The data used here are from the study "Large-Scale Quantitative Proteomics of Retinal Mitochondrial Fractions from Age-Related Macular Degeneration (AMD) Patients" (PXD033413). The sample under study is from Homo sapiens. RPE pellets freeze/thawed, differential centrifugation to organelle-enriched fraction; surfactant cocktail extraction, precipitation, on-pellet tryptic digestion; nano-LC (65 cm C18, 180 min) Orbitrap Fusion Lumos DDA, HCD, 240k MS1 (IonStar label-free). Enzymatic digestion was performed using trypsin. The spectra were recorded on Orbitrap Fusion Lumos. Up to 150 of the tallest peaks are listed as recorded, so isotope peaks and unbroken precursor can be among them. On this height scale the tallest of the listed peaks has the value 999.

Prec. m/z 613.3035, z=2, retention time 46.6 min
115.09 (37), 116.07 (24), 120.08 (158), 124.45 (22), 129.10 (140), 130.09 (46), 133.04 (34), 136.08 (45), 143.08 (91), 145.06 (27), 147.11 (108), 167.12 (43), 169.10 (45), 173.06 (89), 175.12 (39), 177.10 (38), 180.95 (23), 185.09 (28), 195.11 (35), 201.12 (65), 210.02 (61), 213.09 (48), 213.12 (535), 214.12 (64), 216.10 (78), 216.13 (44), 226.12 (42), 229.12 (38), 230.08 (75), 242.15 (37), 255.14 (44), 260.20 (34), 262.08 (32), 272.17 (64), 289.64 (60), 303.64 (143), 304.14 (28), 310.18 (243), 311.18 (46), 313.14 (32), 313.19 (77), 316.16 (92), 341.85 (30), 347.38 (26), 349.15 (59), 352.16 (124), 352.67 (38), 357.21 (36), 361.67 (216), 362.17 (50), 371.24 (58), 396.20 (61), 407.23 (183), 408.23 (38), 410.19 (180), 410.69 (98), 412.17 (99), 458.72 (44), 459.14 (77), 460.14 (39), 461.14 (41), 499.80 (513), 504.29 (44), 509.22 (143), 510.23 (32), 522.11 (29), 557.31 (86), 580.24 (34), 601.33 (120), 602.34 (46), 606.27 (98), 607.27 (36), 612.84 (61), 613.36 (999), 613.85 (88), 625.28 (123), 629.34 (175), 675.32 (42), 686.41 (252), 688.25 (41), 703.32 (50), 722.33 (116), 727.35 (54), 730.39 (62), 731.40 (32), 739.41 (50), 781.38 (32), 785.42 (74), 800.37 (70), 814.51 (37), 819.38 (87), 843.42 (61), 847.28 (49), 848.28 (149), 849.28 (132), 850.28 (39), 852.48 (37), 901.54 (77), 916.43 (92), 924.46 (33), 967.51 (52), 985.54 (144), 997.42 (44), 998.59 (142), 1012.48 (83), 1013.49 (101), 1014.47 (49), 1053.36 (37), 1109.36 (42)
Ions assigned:
116.07	y1
213.12	y2
310.18	y3
407.23	y4
504.29	y5
601.33	y6
1012.48	y10
143.08	b2
214.12	b3
625.28	b7
722.33	b8
819.38	b9
916.43	b10
1013.49	b11
195.11	y2-H2O
115.09	a2
226.12	int APG
412.17	int PGPC(+57.02)
509.22	int PGPC(+57.02)P
606.27	int PGPC(+57.02)PP
133.04	imm C(cam)
311.18	y3 13C
408.23	y4 13C
602.34	y6 13C
607.27	int PGPC(+57.02)PP 13C
Possible peptides:
#1 AAAPGPC(+57.02)PPPPPP (0.99)
Mods: carbamidomethylation on C7
Theoretical neutral mass: 1224.5961 Da
Share of listed intensity explained: 27%
Bond coverage: 8 of 12
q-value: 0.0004
Organism: Homo sapiens